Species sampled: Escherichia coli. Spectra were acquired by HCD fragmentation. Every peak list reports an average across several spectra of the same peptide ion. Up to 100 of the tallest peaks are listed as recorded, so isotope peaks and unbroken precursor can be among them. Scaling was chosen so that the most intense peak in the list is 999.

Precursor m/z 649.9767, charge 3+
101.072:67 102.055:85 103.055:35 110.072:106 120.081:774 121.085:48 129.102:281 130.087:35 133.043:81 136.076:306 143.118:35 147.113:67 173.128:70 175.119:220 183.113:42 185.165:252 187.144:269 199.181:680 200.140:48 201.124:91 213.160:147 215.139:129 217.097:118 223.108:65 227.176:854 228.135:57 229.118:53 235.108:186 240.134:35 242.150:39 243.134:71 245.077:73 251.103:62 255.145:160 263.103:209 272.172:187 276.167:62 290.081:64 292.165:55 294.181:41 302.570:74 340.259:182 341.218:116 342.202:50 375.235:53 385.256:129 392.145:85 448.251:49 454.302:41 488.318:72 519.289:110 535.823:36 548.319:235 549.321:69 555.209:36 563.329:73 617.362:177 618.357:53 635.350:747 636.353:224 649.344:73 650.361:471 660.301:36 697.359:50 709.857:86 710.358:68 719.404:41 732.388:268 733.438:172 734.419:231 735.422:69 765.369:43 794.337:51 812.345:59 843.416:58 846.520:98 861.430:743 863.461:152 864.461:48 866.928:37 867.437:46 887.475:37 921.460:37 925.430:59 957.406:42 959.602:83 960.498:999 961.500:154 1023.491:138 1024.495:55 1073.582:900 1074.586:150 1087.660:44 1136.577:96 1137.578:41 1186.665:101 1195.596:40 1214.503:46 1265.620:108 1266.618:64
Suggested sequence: FDEYKELC(cam)EVSYLPR - secure
Formula: C88H130N20O28S; Theoretical neutral mass: 1946.9084 Da; Share of listed intensity explained: 34%; Cleavages seen: 13 of 14; Order not shown by the fragments: F1-D2
Fragment annotation: 102.06 imm(E), 120.08 imm(F), 121.09 imm(F) isotope, 133.04 imm(C(cam)), 136.08 imm(Y), 175.12 y1, 235.11 a2, 255.15 y2-NH3, 263.10 b2, 272.17 y2, 385.26 y3, 392.15 b3, 548.32 y4, 549.32 y4 isotope, 555.21 b4, 635.35 y5, 636.35 y5 isotope, 697.36 y11++, 734.42 y6, 735.42 y6 isotope, 794.34 b6-H2O, 812.35 b6, 843.42 y13++, 863.46 y7, 864.46 y7 isotope, 925.43 b7, 1023.49 y8, 1024.50 y8 isotope, 1136.58 y9, 1137.58 y9 isotope, 1214.50 b9, 1265.62 y10, 1266.62 y10 isotope